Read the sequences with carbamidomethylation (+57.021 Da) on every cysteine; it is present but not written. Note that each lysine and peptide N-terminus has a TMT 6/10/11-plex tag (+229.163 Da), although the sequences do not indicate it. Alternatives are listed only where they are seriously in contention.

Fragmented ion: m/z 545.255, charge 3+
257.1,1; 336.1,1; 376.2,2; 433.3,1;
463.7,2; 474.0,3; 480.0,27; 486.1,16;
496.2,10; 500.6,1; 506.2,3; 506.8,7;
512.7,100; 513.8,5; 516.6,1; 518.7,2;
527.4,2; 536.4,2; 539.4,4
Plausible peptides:
- RGS[+79.9663]GS[+79.9663]ESAHK (confidence 75%)
- RGS[+79.9663]GSES[+79.9663]AHK (confidence 10%)
- anything else (confidence 15%)
The doubt is over which residue is modified.
Source protein: Regulator of G-protein signaling 7-binding protein (Rgs7bp, Q8BQP9)
Species: Mus musculus
Precursor neutral mass: 1632.743 Da
Fragment assignments under the best match:
- 376.2: y1 +K
- 496.2: y2-NH3
- 539.4: precursor-H2O+++

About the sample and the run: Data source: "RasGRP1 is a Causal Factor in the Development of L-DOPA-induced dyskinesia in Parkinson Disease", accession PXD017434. Material from Mus musculus was analysed. The sample: material: striatum; treatment: L-DOPA; extract: phosphopeptide enrichment (Fe-NTA). Peptides were generated by digestion with trypsin. Instrument: Orbitrap Fusion; fragmentation: CID. The fragment scans are low resolution (about ±0.5 m/z).